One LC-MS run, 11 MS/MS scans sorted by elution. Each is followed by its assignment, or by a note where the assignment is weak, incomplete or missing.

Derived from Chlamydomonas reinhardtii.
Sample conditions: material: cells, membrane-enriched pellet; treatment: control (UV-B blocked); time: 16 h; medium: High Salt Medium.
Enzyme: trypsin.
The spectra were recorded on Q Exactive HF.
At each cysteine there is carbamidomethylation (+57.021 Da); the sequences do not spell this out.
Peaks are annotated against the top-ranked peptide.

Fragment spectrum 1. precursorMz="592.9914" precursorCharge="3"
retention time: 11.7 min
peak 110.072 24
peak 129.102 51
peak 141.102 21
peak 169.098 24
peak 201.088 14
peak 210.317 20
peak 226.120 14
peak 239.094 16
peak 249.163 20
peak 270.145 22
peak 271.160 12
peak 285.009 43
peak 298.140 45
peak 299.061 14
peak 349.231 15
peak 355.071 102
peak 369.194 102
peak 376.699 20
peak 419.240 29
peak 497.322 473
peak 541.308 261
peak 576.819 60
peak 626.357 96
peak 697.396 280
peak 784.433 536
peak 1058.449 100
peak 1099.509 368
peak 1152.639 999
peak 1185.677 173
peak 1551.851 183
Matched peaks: none
Top candidate: unassigned

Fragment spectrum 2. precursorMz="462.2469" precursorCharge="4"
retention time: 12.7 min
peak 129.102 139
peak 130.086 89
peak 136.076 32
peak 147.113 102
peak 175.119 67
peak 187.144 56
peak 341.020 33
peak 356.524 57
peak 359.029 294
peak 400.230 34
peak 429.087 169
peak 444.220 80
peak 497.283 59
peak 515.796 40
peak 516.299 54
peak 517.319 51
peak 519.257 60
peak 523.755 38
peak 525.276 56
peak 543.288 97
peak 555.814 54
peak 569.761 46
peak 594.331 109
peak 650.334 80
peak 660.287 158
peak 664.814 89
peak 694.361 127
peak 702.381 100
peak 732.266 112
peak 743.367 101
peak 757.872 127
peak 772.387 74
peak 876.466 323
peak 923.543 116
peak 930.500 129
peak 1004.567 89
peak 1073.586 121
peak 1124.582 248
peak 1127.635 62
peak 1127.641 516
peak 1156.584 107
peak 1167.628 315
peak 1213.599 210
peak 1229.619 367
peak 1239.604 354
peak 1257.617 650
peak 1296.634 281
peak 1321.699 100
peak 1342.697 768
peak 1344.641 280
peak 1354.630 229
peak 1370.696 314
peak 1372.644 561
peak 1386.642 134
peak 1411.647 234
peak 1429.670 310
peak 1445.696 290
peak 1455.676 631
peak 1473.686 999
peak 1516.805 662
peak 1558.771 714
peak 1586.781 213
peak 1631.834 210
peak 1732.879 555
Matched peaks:
y1-H2O: 129.102
y1-NH3: 130.086
y1: 147.113
a2: 187.144
int(DTRA): 444.220
b13 2+: 743.367
y9: 1073.586
a12: 1344.641
b12-H2O: 1354.630
b12: 1372.644
y13: 1516.805
a14: 1558.771
b14: 1586.781
y14: 1631.834
y15: 1732.879
Top candidate: LTDTRADEQERGITIK [medium, 70%]

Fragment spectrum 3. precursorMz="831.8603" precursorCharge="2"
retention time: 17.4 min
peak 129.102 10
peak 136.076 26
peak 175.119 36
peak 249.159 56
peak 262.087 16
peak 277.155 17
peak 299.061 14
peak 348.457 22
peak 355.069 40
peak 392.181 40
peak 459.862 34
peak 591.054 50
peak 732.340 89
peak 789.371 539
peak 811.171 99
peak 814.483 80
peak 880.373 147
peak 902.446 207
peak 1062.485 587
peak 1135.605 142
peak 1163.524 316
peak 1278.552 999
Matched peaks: none
Top candidate: not identified

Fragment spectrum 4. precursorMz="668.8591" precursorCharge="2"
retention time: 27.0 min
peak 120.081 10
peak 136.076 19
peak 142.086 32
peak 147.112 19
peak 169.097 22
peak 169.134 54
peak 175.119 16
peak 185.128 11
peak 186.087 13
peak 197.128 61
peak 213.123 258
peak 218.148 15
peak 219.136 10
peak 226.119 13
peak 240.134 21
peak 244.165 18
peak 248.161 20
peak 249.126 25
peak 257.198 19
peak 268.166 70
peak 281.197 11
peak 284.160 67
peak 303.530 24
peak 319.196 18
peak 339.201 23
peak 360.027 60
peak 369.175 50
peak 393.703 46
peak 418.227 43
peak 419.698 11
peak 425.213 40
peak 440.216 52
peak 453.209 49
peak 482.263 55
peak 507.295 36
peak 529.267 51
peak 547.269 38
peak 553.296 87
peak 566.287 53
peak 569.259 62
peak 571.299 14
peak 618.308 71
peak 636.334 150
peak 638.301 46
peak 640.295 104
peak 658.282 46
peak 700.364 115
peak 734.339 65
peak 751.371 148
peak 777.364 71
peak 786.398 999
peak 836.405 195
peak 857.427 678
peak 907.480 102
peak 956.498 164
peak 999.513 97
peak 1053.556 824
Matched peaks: none
Top candidate: no confident match

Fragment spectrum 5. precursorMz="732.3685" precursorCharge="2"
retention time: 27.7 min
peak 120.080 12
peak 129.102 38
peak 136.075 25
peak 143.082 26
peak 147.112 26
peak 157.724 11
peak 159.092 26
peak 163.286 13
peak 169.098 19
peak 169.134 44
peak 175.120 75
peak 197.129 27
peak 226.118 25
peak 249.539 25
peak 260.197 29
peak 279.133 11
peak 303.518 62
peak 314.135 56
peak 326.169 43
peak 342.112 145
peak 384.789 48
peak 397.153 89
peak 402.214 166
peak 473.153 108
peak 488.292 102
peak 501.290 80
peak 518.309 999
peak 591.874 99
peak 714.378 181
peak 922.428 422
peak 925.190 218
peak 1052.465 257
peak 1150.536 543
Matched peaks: none
Top candidate: no confident match

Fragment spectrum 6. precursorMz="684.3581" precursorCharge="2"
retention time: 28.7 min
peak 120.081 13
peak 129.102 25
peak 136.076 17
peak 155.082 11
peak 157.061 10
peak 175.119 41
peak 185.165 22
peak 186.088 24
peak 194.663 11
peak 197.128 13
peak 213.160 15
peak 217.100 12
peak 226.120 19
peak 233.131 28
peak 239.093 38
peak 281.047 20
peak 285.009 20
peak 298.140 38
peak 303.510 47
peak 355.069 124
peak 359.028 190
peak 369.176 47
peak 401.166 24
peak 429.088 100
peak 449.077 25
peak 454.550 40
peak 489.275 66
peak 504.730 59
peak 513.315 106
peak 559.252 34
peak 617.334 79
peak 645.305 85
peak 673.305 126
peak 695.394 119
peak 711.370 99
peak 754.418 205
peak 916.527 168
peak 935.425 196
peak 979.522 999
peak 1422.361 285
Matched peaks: none
Top candidate: no peptide assigned

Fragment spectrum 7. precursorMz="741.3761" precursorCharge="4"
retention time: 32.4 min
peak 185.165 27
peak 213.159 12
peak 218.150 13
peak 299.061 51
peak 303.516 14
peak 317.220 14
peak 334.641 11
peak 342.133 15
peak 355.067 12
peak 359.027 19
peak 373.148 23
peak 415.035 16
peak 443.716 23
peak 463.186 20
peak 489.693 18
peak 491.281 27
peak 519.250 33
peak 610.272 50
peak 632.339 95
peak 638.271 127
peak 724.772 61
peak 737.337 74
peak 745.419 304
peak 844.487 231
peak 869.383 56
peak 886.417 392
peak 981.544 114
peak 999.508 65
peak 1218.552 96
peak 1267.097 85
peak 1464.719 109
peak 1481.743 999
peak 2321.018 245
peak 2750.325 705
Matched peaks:
a2: 185.165
b2: 213.159
y2: 218.150
y3: 317.220
b22 2+: 1267.097
precursor 2+: 1481.743
y24: 2750.325
Top candidate: VLSSQNGREYLLEEEQRGGEEEIVAK [low, 60%]

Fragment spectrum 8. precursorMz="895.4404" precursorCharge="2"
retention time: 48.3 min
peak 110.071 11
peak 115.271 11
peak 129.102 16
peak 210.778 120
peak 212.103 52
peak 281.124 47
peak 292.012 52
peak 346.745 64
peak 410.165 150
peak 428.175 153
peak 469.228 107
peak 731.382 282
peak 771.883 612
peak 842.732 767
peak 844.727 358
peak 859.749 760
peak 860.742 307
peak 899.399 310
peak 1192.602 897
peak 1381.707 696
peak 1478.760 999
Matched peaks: none
Top candidate: unidentified

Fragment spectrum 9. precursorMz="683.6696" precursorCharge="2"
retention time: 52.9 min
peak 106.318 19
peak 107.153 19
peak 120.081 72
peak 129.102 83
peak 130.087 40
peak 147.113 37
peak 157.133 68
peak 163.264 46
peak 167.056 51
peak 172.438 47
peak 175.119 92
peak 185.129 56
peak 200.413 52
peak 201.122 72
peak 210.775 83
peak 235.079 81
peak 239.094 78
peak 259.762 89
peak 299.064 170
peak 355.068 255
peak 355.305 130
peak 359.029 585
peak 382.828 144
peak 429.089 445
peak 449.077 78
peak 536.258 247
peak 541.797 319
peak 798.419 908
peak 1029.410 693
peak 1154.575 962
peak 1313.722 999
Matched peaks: none
Top candidate: unknown

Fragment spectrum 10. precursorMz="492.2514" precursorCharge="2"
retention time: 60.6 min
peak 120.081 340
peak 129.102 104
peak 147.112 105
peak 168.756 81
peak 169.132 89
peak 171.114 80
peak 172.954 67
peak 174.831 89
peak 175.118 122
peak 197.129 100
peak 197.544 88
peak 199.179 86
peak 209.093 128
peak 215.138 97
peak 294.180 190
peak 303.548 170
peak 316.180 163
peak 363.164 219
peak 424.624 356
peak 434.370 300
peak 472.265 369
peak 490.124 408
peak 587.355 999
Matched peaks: none
Top candidate: unidentified

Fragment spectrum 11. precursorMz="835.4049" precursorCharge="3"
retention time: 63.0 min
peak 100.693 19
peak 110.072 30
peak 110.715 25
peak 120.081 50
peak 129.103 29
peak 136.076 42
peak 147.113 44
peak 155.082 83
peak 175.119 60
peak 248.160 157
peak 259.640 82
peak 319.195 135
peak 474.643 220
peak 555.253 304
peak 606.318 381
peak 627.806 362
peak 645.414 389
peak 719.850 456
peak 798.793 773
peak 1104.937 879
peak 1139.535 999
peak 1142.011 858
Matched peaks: none
Top candidate: unidentified